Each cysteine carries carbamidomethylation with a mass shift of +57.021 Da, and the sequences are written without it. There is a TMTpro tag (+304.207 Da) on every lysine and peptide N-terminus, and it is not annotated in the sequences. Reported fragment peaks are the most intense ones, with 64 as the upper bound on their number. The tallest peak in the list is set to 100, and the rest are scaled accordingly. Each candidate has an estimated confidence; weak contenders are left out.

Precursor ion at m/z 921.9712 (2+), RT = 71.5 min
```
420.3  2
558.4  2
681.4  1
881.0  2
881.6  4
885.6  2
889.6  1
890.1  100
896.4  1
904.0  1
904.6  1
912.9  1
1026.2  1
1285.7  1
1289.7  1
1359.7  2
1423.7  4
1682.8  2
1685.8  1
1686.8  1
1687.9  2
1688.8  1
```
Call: DFNSGAM(ox)IENIVGR
Confidence: 90%
Also possible: none in contention
Modified residues: oxidation on M7 | Calculated mass: 1841.9266 Da | Error: +0.7 ppm | Matched intensity: 7% | Bond coverage: 3 of 13 | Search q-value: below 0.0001 | Protein match: AAA ATPase forming ring-shaped complexes (arc, A0A291Q4L0) | Residues: 490-503 | Species: Streptomyces formicae | Stretches of unproven order: F2-N3, S4-E9, N10-R14
Identified fragments: 1423.7 y13 | 420.3 b1 | 558.4 y5 | 1285.7 b9 | 681.4 b3

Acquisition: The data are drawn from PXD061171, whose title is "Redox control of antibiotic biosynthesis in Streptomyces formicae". Sample organism: Streptomyces formicae. Recorded for this sample: material: whole-cell biomass; medium: SFM agar; time: 5 days growth. For digestion, trypsin was used. MS/MS on Orbitrap Eclipse, fragmentation by CID. Fragment m/z values are accurate only to about 0.5.